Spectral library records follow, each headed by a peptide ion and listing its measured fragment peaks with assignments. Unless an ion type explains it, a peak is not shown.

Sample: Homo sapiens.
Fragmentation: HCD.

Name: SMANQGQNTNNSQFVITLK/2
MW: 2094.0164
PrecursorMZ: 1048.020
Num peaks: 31
120.081 3 immonium F
129.102 14 y1-H2O
130.086 3 y1-NH3
147.113 23 y1
186.087 6 AN internal
191.085 6 a2
219.080 21 b2
243.110 7 NQ internal
260.197 19 y2
290.118 8 b3
314.146 16 ANQ internal
361.244 100 y3
404.159 16 b4
474.329 69 y4
514.210 6 b5-H2O
515.192 15 b5-NH3
532.218 20 b5
573.396 37 y5
589.242 6 b6
700.276 7 b7-NH3
720.463 17 y6
837.935 7 y15-NH3^2+
846.437 5 y15^2+
848.519 5 y7
935.560 17 y8
1163.637 26 y10
1264.698 27 y11
1361.707 8 y12-NH3
1378.734 31 y12
1546.795 16 y14-NH3
1563.824 35 y14
How sure: secure

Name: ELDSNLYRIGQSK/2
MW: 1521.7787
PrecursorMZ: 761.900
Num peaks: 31
129.103 67 y1-H2O
130.087 29 y1-NH3
136.076 15 immonium Y
147.113 63 y1
171.114 5 IG internal
201.124 9 LD-CO internal
215.140 61 a2
225.125 23 b2-H2O
228.135 15 NL internal
229.119 6 LD internal
234.146 25 y2
243.135 6 b2
340.152 22 b3-H2O
419.227 22 y4
427.179 5 b4-H2O
541.232 8 b5-H2O
583.323 58 y10^2+
632.325 5 y11-NH3^2+
640.832 27 y11^2+
688.413 9 y6
697.378 8 y12^2+
752.894 100 precursor-H2O^2+
851.473 38 y7
946.559 5 y8-H2O
964.562 15 y8
991.488 7 b8
1078.604 9 y9
1104.566 7 b9
1165.627 12 y10
1263.642 7 y11-NH3
1280.669 21 y11
How sure: secure

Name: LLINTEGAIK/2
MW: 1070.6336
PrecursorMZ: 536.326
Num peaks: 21
129.103 5 y1-H2O
130.087 7 y1-NH3
147.113 14 y1
199.181 91 a2
216.098 3 NT internal
227.176 54 b2
228.135 6 IN internal
260.197 6 y2
331.235 3 y3
359.155 2 TEGA internal
388.256 14 y4
414.236 2 y8-H2O^2+
517.302 8 y5
618.346 25 y6
714.378 5 y7-H2O
715.364 10 y7-NH3
732.390 65 y7
827.463 3 y8-H2O
828.454 9 y8-NH3
845.474 100 y8
958.553 17 y9
How sure: secure

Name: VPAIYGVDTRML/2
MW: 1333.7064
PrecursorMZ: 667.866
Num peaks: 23
136.076 17 immonium Y
141.103 21 PA-CO internal
157.134 8 AI-CO internal
169.098 72 PA internal
169.134 27 a2
185.129 6 AI internal
197.129 53 b2
268.166 57 b3
282.182 52 PAI internal
353.256 36 a4
381.252 20 b4
445.246 16 PAIY internal
516.316 7 a5
520.294 69 y4
544.313 5 b5
618.329 34 y11^2+
635.319 19 y5
734.388 11 y6
791.410 75 y7
954.474 100 y8
1067.560 31 y9
1138.600 32 y10
1235.637 3 y11
How sure: secure